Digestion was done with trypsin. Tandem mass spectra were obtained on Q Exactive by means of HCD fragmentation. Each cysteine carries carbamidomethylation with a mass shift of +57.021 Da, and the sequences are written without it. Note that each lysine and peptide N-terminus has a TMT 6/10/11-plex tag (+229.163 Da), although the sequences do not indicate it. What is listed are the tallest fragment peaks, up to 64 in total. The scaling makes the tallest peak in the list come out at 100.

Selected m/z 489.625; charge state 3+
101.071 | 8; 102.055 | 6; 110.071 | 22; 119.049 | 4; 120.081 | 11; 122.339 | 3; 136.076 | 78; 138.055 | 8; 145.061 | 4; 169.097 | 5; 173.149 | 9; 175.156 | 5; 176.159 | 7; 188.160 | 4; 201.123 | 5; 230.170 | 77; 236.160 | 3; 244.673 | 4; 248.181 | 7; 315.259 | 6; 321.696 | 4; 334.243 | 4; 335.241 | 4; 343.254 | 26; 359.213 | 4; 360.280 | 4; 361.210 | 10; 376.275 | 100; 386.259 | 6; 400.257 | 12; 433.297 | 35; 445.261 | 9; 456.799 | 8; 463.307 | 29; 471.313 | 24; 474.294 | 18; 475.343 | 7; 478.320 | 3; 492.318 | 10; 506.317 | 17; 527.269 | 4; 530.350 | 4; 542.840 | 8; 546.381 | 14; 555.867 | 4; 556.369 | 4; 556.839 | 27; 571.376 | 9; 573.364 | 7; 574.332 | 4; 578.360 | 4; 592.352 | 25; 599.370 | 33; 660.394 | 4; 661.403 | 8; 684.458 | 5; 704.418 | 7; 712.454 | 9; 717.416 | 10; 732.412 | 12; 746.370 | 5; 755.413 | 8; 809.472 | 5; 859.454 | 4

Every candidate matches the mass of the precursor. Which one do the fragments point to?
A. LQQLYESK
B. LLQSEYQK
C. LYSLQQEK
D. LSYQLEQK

The answer is A, LQQLYESK. b and y ions that find a matching peak: 8 for A, 2 for B, 3 for C and 2 for D.

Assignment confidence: near certain, 99%
Ions assigned: 101.071 [imm(Q)] | 102.055 [imm(E)] | 136.076 [imm(Y)] | 230.170 [whole tag] | 315.259 [a(1)+] | 343.254 [b(1)+] | 376.275 [y(1)+] | 463.307 [y(2)+] | 471.313 [b(2)+] | 571.376 [a(3)+] | 592.352 [y(3)+] | 599.370 [b(3)+] | 684.458 [a(4)+] | 712.454 [b(4)+] | 755.413 [y(4)+]